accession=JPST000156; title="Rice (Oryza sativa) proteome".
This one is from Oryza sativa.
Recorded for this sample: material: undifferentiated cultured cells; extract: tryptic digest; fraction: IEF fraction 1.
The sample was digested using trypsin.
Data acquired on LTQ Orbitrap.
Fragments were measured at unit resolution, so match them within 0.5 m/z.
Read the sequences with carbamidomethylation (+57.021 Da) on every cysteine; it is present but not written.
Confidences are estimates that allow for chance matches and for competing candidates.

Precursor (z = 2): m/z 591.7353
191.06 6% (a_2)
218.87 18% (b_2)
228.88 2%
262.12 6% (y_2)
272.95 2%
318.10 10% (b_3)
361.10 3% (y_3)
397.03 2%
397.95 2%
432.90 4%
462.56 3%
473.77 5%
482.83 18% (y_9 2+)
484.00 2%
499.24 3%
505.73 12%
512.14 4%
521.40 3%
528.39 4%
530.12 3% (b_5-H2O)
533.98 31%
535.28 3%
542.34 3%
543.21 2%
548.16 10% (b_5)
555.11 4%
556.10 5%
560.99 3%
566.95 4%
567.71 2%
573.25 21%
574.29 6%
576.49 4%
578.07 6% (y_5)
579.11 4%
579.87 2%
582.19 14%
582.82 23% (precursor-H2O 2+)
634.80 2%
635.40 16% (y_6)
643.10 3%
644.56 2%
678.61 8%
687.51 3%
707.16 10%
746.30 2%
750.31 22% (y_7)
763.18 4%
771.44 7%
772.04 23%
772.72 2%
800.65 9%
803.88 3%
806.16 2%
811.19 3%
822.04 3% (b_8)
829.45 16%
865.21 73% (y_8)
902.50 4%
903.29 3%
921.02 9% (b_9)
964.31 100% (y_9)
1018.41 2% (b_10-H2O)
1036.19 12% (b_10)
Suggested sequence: SMVDDGGCVDK
P(correct): 99%
Calculated monoisotopic mass: 1181.4693 Da; Error: -11.2 ppm; Explained intensity: 56%; Bond coverage: 8 of 10; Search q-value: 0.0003; Source protein: SKP1-like protein (OJ1339_F05.112, A3BMD3); Position in protein: 50-60; Protein's organism: Oryza sativa; Neutral mass: 1181.456 Da; Stretches of unproven order: S1-M2, G7-C8